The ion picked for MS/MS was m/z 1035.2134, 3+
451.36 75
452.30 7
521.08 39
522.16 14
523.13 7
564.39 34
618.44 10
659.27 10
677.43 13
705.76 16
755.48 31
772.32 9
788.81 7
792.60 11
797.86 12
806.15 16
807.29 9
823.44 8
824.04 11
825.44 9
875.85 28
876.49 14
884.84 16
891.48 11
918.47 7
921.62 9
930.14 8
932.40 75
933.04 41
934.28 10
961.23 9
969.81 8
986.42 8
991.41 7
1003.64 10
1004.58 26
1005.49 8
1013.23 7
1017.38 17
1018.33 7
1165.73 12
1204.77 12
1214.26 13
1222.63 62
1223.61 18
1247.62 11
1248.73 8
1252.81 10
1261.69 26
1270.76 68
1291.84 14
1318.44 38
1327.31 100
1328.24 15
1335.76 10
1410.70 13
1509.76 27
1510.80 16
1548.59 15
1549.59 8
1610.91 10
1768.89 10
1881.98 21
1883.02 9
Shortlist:
1) [TMTpro]-AEISN[Deamidated]AIDQYVTGTIGEDEDLIK[TMTpro], 85%
Modified residues: a TMTpro tag on the N-terminus, deamidation on N5 and a TMTpro tag on K23
Bond coverage: 15 of 22
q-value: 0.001
Species: Homo sapiens
Order not shown by the fragments: A1-I3, S4-A6, D8-Q9, G13-T14, E17-D18
Matched peaks: 451.36 y1, 452.30 y1 iso1, 564.39 y2, 618.44 b3, 677.43 y3 or a4, 755.48 b11^2, 788.81 y12-H2O^2, 792.60 y4, 797.86 y12^2, 806.15 b12^2, 825.44 b13-H2O^2, 875.85 b14-H2O^2, 884.84 b14^2, 891.48 b6, 921.62 y5, 932.40 b15-H2O^2, 961.23 b16-H2O^2, 1004.58 b7, 1005.49 b7 iso1, 1165.73 y7, 1214.26 b20^2, 1222.63 y8, 1223.61 y8 iso1, 1247.62 b9, 1248.73 b9 iso1, 1261.69 b21-H2O^2, 1270.76 b21^2, 1318.44 b22-H2O^2, 1327.31 b22^2, 1335.76 y9, 1410.70 b10, 1509.76 b11, 1510.80 b11 iso1, 1610.91 b12, 1768.89 b14, 1881.98 b15, 1883.02 b15 iso1

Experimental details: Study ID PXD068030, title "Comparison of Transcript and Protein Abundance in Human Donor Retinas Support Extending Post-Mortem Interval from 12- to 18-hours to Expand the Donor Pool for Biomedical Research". Sample source (organism): Homo sapiens. The study tested whether extending the post-mortem interval from 12 to 18 hours changes transcript and protein abundance in human donor retinas. Paired eyes from 7 donors were used: the right eye retina was preserved at 12 hours and the left eye at 18 hours. Proteins were measured by TMTpro 16-plex quantitative proteomics, with all samples in one multiplex split into high-pH fractions. Sample details: material: retina (macular punch inferior to fovea); mixed in multiplex: post-mortem interval 12 h and 18 h, 7 donors; fraction: high pH fraction 20% acetonitrile. Proteolysis: trypsin. Fragmentation by CID; spectra measured on Orbitrap Eclipse. Fragment masses are of low resolution, good to about 0.5 m/z.